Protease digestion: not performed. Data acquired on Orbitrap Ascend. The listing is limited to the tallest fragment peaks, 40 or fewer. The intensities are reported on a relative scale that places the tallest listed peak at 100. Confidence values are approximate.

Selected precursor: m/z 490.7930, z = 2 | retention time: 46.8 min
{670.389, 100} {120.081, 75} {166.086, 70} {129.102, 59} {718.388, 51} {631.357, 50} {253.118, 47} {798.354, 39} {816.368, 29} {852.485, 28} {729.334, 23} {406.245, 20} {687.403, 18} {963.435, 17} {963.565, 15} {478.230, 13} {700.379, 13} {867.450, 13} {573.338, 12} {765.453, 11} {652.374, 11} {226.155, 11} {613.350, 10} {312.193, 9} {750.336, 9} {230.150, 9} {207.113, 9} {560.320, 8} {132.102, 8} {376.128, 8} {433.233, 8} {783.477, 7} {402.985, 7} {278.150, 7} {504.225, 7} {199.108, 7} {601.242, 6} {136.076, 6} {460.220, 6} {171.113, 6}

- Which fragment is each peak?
  y1 166.09; y6 652.37; y7 765.45; y8 852.49; b7 687.40; b2-NH3 199.11; b3-NH3 312.19; F immonium 120.08

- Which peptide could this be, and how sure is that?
  #1 KSLGVTTKF (very high)

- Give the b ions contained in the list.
  b7.

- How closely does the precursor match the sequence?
  Calculated m/z: 490.7924; error: +1.2 ppm.

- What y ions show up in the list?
  y1, y6, y7 and y8.

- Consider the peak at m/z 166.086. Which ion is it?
  m/z 166.086 is identified as y1, representing the last residue (F), charge 1+.